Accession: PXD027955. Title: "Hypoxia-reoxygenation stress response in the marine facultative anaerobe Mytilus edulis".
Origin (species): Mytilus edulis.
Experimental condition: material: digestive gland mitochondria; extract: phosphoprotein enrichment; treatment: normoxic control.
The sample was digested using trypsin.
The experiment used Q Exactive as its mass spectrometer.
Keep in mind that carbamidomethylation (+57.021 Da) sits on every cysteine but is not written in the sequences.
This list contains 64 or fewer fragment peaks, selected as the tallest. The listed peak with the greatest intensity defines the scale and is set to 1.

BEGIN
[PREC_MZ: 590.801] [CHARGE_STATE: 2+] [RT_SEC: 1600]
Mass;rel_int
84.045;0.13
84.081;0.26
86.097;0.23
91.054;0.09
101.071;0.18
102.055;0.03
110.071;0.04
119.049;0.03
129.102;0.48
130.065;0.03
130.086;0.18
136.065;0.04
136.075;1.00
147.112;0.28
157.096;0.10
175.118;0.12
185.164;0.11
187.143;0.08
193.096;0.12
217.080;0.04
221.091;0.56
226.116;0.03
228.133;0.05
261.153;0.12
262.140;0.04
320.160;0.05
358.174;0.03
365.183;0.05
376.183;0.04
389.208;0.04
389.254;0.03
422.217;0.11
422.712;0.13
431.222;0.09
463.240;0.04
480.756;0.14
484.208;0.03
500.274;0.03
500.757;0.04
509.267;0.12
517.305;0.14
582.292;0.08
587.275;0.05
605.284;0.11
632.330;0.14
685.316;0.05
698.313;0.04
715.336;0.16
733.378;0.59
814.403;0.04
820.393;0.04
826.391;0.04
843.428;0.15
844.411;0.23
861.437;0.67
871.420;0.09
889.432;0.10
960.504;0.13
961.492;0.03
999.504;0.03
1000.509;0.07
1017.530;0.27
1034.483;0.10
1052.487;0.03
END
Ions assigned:
147.112	y1
262.140	y2
517.305	y4
632.330	y5
733.378	y6
861.437	y7
431.222	y7^2+
960.504	y8
480.756	y8^2+
1017.530	y9
509.267	y9^2+
221.091	b2
320.160	b3
820.393	b7
1034.483	b9
129.102	y1-18
130.086	y1-17
843.428	y7-18
844.411	y7-17
422.217	y7-18^2+
422.712	y7-17^2+
500.757	y9-17^2+
193.096	a2
157.096	GV internal
217.080	TD internal
228.133	VQ internal
84.045	imm(Q-17)
84.081	imm(K-17)
101.071	imm(Q)
136.075	imm(Y)
Sequence: YGVQTDRVDK
Confidence: 99%
Chemical formula: C50H81N15O18; Monoisotopic mass: 1179.5884 Da; Cleavages seen: 9 of 9; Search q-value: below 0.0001; Protein: CTTN (MEDL_12100, A0A8S3QNT9); Order not fixed by the main ion series: none